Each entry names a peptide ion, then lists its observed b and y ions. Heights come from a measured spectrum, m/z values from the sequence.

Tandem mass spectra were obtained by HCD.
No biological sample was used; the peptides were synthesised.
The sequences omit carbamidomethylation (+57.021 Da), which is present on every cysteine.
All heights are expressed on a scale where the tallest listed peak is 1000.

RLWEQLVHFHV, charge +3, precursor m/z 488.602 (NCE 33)
118.09   202 "y1", 228.64   52 "b3++", 255.15   771 "y2", 270.14   183 "y4++", 270.19   212 "b2"
293.16   64 "b4++", 319.67   92 "y5++", 357.19   65 "b5++", 402.21   362 "y3", 440.25   71 "y7++"
456.27   480 "b3", 531.80   179 "b8++", 539.27   610 "y4", 585.31   937 "b4", 605.33   122 "b9++"
638.34   256 "y5", 713.37   1000 "b5", 751.42   137 "y6", 826.46   422 "b6", 925.53   275 "b7"

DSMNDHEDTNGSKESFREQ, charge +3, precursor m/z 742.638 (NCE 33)
147.08   446 "y1", 203.07   230 "b2", 334.11   35 "b3", 432.22   89 "y3", 462.23   174 "y7++"
505.75   57 "y8++", 579.29   202 "y4", 641.80   185 "y11++", 666.32   694 "y5", 699.32   83 "y12++"
700.24   70 "b6", 763.84   201 "y13++", 795.36   1000 "y6", 829.28   103 "b7", 832.37   324 "y14++"
889.88   145 "y15++", 923.46   225 "y7", 944.31   118 "b8", 946.90   143 "y16++", 1010.49   234 "y8"
1012.42   67 "y17++", 1045.35   54 "b9", 1067.51   288 "y9", 1181.55   52 "y10", 1397.63   54 "y12"

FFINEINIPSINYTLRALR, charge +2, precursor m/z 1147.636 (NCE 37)
175.12   532 "y1", 295.14   1000 "b2", 359.24   128 "y3", 408.23   174 "b3", 522.27   136 "b4"
651.31   368 "b5", 652.38   338 "y11++", 708.92   155 "y12++", 822.48   324 "y14++", 944.03   138 "y16++"
1119.66   243 "y9", 1303.75   788 "y11", 1530.88   119 "y13"

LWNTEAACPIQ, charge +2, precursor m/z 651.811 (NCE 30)
147.08   1000 "y1", 260.16   109 "y2", 300.17   93 "b2", 357.21   405 "y3", 414.21   46 "b3"
515.26   24 "b4", 517.24   181 "y4", 588.28   16 "y5", 644.30   34 "b5", 659.32   14 "y6"
715.34   49 "b6", 786.38   60 "b7", 946.41   56 "b8", 1156.55   65 "b10"